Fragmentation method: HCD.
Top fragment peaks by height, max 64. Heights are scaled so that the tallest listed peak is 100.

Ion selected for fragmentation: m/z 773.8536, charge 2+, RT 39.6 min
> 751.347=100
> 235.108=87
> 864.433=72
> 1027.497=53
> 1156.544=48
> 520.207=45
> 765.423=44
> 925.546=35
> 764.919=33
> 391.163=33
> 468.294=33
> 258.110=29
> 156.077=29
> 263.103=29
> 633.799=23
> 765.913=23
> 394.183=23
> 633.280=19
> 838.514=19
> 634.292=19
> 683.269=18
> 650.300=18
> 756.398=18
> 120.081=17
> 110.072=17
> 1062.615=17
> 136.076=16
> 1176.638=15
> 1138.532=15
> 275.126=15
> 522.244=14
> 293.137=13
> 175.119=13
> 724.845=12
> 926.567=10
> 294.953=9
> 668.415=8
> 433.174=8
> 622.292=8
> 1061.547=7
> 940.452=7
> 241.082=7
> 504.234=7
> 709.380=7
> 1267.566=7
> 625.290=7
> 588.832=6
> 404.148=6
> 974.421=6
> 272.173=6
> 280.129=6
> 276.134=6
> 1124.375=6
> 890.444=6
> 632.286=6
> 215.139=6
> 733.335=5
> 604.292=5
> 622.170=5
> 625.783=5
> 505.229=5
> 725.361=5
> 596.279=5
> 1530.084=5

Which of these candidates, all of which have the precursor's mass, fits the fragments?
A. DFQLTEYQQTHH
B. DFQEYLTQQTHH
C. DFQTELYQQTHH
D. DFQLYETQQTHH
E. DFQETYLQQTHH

Option: B; peptide: DFQEYLTQQTHH.

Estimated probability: 99%
Matched peaks: 110.072 [imm. H]; 120.081 [imm. F]; 136.076 [imm. Y]; 156.077 [y1]; 215.139 [internal LT]; 235.108 [a2]; 258.110 [internal QE]; 263.103 [b2]; 275.126 [y2-H2O]; 276.134 [internal FQ]; 293.137 [y2]; 391.163 [b3]; 394.183 [y3]; 504.234 [y4-H2O]; 520.207 [b4]; 522.244 [y4]; 632.286 [y5-H2O]; 633.280 [y5-NH3]; 633.799 [y10-H2O++]; 634.292 [y10-NH3++]; 650.300 [y5]; 683.269 [b5]; 733.335 [y6-H2O]; 751.347 [y6]; 864.433 [y7]; 1027.497 [y8]; 1138.532 [y9-H2O]; 1156.544 [y9]; 1267.566 [y10-NH3]